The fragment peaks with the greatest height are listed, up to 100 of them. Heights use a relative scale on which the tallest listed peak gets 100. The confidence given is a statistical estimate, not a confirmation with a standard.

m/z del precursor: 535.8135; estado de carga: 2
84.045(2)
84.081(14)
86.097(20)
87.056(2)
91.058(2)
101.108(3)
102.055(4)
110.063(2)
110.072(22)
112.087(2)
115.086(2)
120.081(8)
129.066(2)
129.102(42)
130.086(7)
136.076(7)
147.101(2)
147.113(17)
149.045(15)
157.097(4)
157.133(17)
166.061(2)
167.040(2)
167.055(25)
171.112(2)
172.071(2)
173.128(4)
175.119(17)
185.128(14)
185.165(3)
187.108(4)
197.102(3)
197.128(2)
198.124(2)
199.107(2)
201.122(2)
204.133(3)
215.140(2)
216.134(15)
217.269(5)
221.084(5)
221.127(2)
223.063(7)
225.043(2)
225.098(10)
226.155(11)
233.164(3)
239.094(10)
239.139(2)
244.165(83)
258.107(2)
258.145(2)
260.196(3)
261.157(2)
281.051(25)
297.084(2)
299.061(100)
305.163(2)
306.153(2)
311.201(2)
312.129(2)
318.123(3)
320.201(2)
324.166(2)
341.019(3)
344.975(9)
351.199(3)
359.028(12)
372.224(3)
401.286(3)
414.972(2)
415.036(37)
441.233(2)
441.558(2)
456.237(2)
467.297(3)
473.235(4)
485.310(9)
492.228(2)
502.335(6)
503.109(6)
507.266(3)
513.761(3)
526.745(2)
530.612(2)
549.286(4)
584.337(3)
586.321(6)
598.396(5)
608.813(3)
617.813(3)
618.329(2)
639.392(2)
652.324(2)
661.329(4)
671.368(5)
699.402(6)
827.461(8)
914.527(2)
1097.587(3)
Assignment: GVSKILGGDPK
Est. probability: 99%
Mods: none | Mass error: -0.7 ppm | Cleavages seen: 6 of 10 | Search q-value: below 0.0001 | Organism: Mus musculus | Observed mass: 1069.612 Da | Residues whose order the peaks leave open: G1-V2, S3-K4, G7-D9
Fragment assignments: 244.165 (y2) | 129.102 (a2) | 86.097 (imm(L/I)) | 147.113 (y1) | 216.134 (a3) | 84.081 (imm(K-NH3)) | 226.155 (y2-H2O) | 485.310 (b5) | 827.461 (b9) | 130.086 (y1-NH3) | 586.321 (y6) | 699.402 (y7) | 598.396 (b6) | 473.235 (y5) | 157.097 (b2) | 372.224 (b4) | 467.297 (b5-H2O) | 101.108 (imm(K)) | 914.527 (y9)

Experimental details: Species: Mus musculus. The sample: strain: C57BL/6; material: jejunum enterocytes. Proteolysis: trypsin. Fragmentation used: HCD.